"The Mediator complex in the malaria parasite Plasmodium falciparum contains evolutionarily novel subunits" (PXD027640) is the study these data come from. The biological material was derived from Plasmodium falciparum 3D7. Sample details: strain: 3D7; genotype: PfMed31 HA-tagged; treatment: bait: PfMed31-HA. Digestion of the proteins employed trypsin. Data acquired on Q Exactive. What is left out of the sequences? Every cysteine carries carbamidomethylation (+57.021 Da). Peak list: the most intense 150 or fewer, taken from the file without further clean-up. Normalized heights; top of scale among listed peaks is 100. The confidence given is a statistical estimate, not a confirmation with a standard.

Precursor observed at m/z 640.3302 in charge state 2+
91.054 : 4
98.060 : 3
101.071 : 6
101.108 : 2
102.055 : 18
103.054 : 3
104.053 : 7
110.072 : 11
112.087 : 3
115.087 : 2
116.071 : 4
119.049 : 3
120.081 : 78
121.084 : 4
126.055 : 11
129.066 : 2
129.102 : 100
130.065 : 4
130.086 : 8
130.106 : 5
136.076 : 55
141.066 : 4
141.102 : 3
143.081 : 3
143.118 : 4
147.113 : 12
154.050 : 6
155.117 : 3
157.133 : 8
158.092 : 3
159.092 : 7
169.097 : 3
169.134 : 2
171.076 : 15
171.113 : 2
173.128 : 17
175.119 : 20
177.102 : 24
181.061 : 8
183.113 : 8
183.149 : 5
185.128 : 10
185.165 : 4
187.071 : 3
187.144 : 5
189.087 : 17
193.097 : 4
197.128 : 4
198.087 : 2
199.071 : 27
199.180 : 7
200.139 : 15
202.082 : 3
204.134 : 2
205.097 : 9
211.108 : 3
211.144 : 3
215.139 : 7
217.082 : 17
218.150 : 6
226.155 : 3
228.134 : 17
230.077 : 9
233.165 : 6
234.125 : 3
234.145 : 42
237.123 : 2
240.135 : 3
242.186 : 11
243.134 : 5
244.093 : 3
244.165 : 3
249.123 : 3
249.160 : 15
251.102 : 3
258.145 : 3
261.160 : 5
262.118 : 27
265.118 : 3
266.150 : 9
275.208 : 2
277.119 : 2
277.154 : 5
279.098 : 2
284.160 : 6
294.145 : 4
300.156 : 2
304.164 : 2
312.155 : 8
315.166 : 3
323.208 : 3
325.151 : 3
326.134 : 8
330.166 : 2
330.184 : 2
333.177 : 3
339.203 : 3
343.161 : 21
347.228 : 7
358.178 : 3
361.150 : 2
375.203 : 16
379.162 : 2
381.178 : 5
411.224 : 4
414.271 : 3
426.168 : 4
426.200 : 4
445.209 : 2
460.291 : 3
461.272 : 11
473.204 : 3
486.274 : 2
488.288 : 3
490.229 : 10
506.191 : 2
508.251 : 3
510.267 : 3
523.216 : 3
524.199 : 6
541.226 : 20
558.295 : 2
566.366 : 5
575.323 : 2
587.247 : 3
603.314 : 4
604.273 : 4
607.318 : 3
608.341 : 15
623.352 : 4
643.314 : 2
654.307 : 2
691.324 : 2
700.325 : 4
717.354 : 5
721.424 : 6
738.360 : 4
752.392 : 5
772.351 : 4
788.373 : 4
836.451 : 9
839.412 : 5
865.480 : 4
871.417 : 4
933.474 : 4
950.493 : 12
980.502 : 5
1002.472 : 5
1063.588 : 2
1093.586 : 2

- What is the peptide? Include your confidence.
  1) ESLNDLFNIKS 99%

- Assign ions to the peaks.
  120.08 = Imm-F | 234.15 = y2 | 199.07 = b2-H2O | 343.16 = internal LND | 541.23 = b5-H2O | 102.06 = a1 | 189.09 = a2 | 217.08 = b2 | 375.20 = internal LFN | 608.34 = y5 | 950.49 = y8 | 461.27 = y4 | 490.23 = internal NDLF | 836.45 = y7 | 312.16 = b3-H2O | 347.23 = y3 | 721.42 = y6 | 121.08 = Imm-F iso1 | 426.20 = b4-H2O | 933.47 = y8-NH3 | 488.29 = internal LFNI | 315.17 = internal SLN | 654.31 = b6-H2O | 101.11 = Imm-K | 1063.59 = y9 | 330.17 = b3

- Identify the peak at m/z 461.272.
  The ion at m/z 461.272 is y4, corresponding to the last 4 residues (NIKS), charge 1+.